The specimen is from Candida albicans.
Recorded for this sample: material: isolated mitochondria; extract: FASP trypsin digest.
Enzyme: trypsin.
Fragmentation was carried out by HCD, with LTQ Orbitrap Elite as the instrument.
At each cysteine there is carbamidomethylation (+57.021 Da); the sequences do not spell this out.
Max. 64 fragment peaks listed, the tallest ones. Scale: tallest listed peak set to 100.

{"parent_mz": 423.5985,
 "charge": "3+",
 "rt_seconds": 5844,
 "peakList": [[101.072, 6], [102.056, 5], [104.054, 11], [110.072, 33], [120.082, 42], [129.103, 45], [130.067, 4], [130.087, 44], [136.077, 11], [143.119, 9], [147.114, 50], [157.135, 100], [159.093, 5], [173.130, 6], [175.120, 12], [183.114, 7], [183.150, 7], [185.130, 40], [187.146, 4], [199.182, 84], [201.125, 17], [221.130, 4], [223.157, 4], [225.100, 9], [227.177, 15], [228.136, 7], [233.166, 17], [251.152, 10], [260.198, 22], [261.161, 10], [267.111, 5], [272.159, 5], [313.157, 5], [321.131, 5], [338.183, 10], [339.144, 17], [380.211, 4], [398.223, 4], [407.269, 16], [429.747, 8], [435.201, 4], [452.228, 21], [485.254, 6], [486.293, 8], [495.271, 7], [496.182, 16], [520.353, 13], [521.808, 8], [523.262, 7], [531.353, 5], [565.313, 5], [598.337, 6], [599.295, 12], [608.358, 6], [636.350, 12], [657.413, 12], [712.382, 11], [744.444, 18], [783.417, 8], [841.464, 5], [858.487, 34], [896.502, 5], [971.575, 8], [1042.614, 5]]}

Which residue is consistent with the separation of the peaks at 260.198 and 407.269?
The spacing comes out at 147.071. That corresponds to phenylalanine (F), residue mass 147.068.

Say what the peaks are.
y1 = 147.11, y2 = 260.20, y3 = 407.27, y4 = 520.35, y5 = 657.41, y6 = 744.44, y7 = 858.49, y7++ = 429.75, y8 = 971.58, y8++ = 486.29, y9 = 1042.61, y9++ = 521.81, b2 = 227.18, y1-H2O = 129.10, y1-NH3 = 130.09, y7-NH3 = 841.46, a2 = 199.18, internal-IA-CO = 157.14, internal-IA = 185.13, internal-HL-CO = 223.16, internal-SH = 225.10, internal-LN = 228.14, internal-LF-CO = 233.17, internal-HL = 251.15, internal-LF = 261.16, internal-NSH-H2O = 321.13, internal-SHL = 338.18, internal-NSH = 339.14, internal-HLF = 398.22, internal-LNSH = 452.23, internal-SHLF = 485.25, immonium H = 110.07, immonium F = 120.08

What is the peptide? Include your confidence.
- IIALNSHLFLK, firm

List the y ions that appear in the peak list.
y1, y2, y3, y4, y5, y6, y7, y8 and y9.

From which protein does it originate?
rRNA 2'-O-methyltransferase fibrillarin (NOP1, Q5A0V9), residues 241 to 251.

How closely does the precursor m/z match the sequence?
The calculated m/z comes out at 423.5957, for an error of +6.6 ppm.

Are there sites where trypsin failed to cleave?
It has none.